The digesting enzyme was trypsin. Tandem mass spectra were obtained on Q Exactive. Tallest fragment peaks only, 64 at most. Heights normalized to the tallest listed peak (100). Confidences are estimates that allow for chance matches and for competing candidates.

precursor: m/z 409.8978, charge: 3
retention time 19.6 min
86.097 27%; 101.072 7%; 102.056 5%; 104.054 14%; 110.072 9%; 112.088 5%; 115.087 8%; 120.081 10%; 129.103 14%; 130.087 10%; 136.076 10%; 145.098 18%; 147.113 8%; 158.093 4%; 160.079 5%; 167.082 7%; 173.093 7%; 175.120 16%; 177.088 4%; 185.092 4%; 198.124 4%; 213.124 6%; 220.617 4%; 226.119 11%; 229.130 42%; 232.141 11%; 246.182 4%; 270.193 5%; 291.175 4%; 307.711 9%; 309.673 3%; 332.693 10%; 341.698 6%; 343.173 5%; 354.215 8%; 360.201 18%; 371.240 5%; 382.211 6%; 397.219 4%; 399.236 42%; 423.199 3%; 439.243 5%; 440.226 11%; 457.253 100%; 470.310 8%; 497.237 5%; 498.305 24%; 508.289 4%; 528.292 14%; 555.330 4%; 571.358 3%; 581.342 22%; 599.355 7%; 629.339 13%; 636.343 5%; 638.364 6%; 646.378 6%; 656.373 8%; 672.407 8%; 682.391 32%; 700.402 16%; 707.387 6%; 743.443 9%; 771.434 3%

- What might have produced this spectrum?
  RLEVTTAPQGR, probability 0.99

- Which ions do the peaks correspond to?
  86.10,L/I immonium
101.07,Q immonium
102.06,E immonium
112.09,R-NH3 immonium
145.10,internal TA-CO
158.09,y1-NH3
173.09,internal TA
175.12,y1
198.12,internal PQ-CO
220.62,y4-NH3++
226.12,internal PQ
229.13,y4++
232.14,y2
270.19,b2
291.18,b5-H2O++
341.70,b6-H2O++
343.17,y3-NH3
360.20,y3
371.24,a3
382.21,b3-NH3
399.24,b3
439.24,y4-H2O
440.23,y4-NH3
457.25,y4
470.31,a4
498.31,b4
528.29,y5
571.36,a5
581.34,b5-H2O
599.36,b5
629.34,y6
672.41,a6
682.39,b6-H2O
700.40,b6
743.44,a7
771.43,b7

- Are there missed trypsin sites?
  1 altogether: after R1.

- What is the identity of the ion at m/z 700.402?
  The peak at m/z 700.402 is assigned to b6, which represents the first 6 residues (RLEVTT), charge 1+.

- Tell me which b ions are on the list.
  b2, b3, b4, b5, b6 and b7.

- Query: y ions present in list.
  y1, y2, y3, y4, y5 and y6.